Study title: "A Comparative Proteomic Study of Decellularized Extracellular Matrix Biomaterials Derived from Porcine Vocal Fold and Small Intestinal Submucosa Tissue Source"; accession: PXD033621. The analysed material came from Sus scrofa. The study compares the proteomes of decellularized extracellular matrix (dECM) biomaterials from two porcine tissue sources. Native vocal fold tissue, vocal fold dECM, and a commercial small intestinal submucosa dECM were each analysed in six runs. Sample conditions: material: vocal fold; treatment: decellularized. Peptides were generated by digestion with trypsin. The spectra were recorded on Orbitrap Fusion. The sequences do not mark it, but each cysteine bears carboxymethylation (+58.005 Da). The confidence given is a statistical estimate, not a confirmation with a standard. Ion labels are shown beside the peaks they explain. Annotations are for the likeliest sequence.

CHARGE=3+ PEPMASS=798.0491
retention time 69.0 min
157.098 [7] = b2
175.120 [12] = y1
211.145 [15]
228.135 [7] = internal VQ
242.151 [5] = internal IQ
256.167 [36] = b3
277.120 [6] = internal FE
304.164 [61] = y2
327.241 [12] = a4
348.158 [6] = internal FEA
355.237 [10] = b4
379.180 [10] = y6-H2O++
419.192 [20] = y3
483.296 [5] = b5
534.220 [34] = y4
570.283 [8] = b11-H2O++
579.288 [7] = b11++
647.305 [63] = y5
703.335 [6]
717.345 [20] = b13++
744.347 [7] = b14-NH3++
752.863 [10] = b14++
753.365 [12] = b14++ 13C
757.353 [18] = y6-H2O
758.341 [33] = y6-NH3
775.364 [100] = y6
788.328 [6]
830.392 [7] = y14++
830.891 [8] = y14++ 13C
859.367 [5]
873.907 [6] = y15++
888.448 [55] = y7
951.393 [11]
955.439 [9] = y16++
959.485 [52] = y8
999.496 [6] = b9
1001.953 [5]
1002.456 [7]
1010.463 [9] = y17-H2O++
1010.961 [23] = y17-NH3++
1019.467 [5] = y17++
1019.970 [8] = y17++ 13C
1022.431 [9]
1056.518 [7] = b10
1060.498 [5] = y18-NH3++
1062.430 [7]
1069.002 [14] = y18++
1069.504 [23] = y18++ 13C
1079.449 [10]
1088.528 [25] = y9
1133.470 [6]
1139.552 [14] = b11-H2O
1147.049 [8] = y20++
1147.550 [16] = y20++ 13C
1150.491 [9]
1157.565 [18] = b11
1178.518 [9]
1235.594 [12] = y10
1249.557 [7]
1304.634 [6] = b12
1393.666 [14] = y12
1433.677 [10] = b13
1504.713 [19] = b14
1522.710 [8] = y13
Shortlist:
#1 VGVVQYSHEGTFEAIQLDDER: 0.99
PTMs: none; Formula: C104H158N28O37; Intensity explained: 89%; Cleavages seen: 20 of 20; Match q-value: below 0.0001; Stretches of unproven order: none